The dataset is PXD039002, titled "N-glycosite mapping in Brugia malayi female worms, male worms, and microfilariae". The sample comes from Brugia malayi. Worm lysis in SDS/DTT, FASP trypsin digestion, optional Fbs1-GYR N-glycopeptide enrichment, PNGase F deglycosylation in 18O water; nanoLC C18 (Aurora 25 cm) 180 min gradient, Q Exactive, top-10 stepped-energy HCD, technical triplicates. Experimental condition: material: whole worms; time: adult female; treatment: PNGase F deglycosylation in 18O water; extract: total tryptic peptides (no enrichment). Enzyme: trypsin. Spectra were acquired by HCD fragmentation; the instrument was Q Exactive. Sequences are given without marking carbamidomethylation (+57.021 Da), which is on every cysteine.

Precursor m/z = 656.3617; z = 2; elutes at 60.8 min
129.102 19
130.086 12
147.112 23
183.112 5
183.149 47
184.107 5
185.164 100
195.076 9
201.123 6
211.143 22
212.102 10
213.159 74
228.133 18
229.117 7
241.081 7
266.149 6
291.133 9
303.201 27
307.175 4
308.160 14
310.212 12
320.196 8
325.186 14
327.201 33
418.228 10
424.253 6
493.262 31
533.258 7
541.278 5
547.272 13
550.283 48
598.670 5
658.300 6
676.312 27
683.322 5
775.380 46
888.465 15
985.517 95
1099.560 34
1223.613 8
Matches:
1) VLNPIVEEDGVK (99%)
Formula: C58H98N14O20
Theoretical neutral mass: 1310.7082 Da
Share of listed intensity explained: 90%
Bond coverage: 9 of 11
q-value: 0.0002
Protein match: Bm8701 (Bm8701, A0A0H5S1Y9)
Protein's organism: Brugia malayi
Assigned peaks:
ion	m/z
y1 +K	147.112
y3 +GV	303.201
y4 +D	418.228
y5 +E	547.272
y6 +E	676.312
y7 +V	775.380
y8 +I	888.465
y9 +P	985.517
y9++	493.262
y10 +N	1099.560
y10++	550.283
b2 +VL	213.159
b3 +N	327.201
b4 +P	424.253
y1-H2O	129.102
y1-NH3	130.086
y6-H2O	658.300
y10-H2O++	541.278
a2	185.164
int PI-CO	183.149
int NP-CO	184.107
int VE-CO	201.123
int PI	211.143
int NP	212.102
int LN	228.133
int VE	229.117
int PIV	310.212
int LNP	325.186
int PIVEED	683.322